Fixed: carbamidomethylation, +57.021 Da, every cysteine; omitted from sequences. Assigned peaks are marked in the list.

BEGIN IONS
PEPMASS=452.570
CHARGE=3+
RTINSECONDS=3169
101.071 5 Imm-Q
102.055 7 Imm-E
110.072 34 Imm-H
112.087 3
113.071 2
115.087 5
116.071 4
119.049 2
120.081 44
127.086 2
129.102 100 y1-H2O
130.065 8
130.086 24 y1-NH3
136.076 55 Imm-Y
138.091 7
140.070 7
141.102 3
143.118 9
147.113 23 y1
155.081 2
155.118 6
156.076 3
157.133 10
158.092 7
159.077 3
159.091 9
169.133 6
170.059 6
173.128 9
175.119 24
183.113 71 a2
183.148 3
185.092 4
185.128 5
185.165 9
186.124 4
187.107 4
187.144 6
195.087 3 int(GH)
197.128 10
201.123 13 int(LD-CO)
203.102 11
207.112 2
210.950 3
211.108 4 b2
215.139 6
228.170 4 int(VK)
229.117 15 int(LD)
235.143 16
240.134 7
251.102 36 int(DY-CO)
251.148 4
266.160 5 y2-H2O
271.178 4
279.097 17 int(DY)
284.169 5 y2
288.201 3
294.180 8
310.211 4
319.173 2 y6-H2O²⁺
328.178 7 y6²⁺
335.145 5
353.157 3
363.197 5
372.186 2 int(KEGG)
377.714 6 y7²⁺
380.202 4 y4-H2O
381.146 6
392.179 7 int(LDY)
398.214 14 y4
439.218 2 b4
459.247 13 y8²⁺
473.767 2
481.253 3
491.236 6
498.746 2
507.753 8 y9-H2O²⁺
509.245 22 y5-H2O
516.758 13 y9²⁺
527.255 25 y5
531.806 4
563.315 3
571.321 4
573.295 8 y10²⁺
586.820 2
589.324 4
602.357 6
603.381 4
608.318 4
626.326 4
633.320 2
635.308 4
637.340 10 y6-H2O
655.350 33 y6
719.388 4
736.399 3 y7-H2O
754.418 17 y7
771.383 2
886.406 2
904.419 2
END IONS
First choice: [Gln->pyro-Glu]-QVLDYVKEGGHK, 99%
Elemental formula: C61H94N16O19 | Organism: Homo sapiens | Neutral mass: 1354.688 Da

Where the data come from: The specimen is from Homo sapiens. Experimental condition: material: primary fibroblasts; treatment: untreated control; extract: nuclear protein fraction; method: LC-MS/MS Q Exactive, data-dependent, label-free. The peptides result from digestion with trypsin. The fragmentation method was HCD.